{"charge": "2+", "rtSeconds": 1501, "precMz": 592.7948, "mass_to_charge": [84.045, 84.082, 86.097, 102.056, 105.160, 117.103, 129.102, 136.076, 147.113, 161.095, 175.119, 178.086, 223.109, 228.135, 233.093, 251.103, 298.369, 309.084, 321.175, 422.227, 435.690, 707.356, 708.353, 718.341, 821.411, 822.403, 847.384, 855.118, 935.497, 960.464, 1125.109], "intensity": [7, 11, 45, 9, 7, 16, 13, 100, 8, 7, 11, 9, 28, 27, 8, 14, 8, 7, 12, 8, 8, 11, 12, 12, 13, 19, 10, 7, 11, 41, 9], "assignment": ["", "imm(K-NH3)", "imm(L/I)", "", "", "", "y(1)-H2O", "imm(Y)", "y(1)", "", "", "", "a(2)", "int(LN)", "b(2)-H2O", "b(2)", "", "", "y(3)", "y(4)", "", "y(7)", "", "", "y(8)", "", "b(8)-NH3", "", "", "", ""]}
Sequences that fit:
1. YSLNADVTSSK (0.99)
Modified residues: none | Elemental formula: C50H81N13O20 | Mass error: +2.5 ppm | Explained intensity: 61% | Source protein: LOW QUALITY PROTEIN: apolipophorins-like (LOC103505251, A0A3Q0IJI9) | Protein positions: 1014-1024 | Species: Diaphorina citri | Measured neutral mass: 1183.575 Da

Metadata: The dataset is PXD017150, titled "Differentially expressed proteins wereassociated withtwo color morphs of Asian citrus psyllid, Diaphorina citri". Organism of origin: Diaphorina citri. Enzyme used for proteolysis: trypsin. Which instrument? Q Exactive.